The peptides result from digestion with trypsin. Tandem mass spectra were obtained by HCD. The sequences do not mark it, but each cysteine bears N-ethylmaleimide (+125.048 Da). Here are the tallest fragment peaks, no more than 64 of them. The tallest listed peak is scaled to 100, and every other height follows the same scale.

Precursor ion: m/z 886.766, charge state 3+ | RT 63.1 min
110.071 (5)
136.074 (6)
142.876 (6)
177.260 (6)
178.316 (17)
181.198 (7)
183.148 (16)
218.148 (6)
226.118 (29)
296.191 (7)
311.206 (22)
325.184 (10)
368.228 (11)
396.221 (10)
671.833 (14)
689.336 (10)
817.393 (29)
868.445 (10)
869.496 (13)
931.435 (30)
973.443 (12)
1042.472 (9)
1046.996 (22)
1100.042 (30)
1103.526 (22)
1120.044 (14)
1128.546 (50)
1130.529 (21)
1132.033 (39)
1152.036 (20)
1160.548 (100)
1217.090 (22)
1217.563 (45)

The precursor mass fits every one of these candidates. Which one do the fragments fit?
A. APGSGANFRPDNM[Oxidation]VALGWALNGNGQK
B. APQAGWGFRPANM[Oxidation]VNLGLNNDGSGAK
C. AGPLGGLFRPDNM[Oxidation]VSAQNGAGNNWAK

C.

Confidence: 99%
Peak labels: 218.148 is y(2), 226.118 is b(3), 325.184 is int GPLG, 368.228 is a(5), 396.221 is b(5), 671.833 is b(13)²⁺, 689.336 is y(6), 817.393 is y(8), 869.496 is b(9), 931.435 is y(9), 973.443 is y(18)²⁺, 1042.472 is y(10)-NH3, 1046.996 is y(19)²⁺, 1100.042 is y(21)-CH4SO²⁺, 1103.526 is y(20)²⁺, 1128.546 is y(22)-CH4SO²⁺, 1130.529 is y(11), 1132.033 is y(21)²⁺, 1152.036 is y(22)-NH3²⁺, 1160.548 is y(22)²⁺, 1217.090 is y(23)²⁺, 1217.563 is y(12)